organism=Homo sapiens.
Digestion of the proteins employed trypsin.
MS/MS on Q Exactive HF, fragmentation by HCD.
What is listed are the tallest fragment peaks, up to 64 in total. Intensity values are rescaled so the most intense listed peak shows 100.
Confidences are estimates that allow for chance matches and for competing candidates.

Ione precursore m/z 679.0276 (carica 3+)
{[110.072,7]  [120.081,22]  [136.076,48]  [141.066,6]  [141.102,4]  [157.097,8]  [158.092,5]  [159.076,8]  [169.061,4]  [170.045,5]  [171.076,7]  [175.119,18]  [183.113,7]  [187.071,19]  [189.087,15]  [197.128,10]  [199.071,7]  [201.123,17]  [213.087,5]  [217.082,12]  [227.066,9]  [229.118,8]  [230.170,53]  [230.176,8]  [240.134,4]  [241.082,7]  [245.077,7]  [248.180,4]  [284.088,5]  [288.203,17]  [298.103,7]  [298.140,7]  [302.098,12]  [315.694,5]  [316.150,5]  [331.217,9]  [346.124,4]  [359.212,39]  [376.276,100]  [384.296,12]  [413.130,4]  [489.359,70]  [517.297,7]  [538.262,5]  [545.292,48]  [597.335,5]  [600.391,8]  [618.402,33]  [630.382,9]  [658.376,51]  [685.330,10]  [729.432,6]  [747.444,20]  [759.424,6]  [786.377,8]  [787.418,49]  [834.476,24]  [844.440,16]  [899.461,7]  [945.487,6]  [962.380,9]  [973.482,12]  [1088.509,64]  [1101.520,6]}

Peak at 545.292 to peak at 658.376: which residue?
Gap 113.084: leucine or isoleucine (L/I), residue mass 113.084.

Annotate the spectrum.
{"376.276": "y1", "489.359": "y2", "618.402": "y3", "747.444": "y4", "834.476": "y5", "359.212": "b1", "545.292": "b2", "658.376": "b3", "787.418": "b4", "844.440": "b5", "973.482": "b6", "1088.509": "b7", "600.391": "y3-H2O", "729.432": "y4-H2O", "331.217": "a1", "517.297": "a2", "630.382": "a3", "759.424": "a4", "945.487": "a6", "159.076": "int EG-CO", "169.061": "int EG-H2O", "183.113": "int LS-H2O", "187.071": "int EG", "189.087": "int SE-CO", "199.071": "int SE-H2O", "201.123": "int LS", "217.082": "int SE", "227.066": "int ED-H2O", "229.118": "int DL", "245.077": "int ED", "284.088": "int GED-H2O", "298.140": "int DLS-H2O", "302.098": "int GED", "316.150": "int DLS", "346.124": "int SEE", "230.170": "intact tag"}

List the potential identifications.
  [TMT6plex]-EWLEGEDLSEELK[TMT6plex] (0.99)

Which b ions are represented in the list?
b1, b2, b3, b4, b5, b6 and b7.

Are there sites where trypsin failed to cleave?
There are none.

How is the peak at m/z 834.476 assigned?
The ion at m/z 834.476 is y5, corresponding to the last 5 residues (SEELK), charge 1+.

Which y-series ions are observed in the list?
y1, y2, y3, y4 and y5.